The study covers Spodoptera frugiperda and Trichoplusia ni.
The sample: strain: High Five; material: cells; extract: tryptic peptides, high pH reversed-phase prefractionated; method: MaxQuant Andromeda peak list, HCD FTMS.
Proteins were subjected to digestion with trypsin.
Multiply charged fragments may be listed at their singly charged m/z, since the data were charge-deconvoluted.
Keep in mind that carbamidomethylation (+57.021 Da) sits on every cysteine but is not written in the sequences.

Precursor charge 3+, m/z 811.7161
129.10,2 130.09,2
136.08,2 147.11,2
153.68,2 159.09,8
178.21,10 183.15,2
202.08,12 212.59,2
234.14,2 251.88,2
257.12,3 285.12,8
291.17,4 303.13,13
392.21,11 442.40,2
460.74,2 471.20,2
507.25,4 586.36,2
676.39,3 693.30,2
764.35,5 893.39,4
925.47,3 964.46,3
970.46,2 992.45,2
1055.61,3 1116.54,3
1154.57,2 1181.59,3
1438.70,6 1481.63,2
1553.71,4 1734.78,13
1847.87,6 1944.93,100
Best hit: SNTWPLPRPDNYVEAADDTGSK
Posterior probability: 0.99
Error: +0.8 ppm
Share of listed intensity explained: 80%
Bond coverage: 15 of 21
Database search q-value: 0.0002
From protein: Forkhead box protein O (LOC113500648, A0A7E5W9F2)
Protein positions: 47-68
Taxon: Trichoplusia ni
Stretches of unproven order: S1-N2, P7-R8, P9-Y12, A16-D17
Ion assignments: 147.11 y1, 234.14 y2, 291.17 y3, 392.21 y4, 507.25 y5, 693.30 y7, 764.35 y8, 893.39 y9, 992.45 y10, 1481.63 y14, 1734.78 y16, 1847.87 y17, 1944.93 y18, 1116.54 y20++, 202.08 b2, 303.13 b3, 129.10 y1-H2O, 130.09 y1-NH3, 964.46 y18-NH3++, 285.12 b3-H2O, 471.20 b4-H2O, 136.08 immonium Y, 159.09 immonium W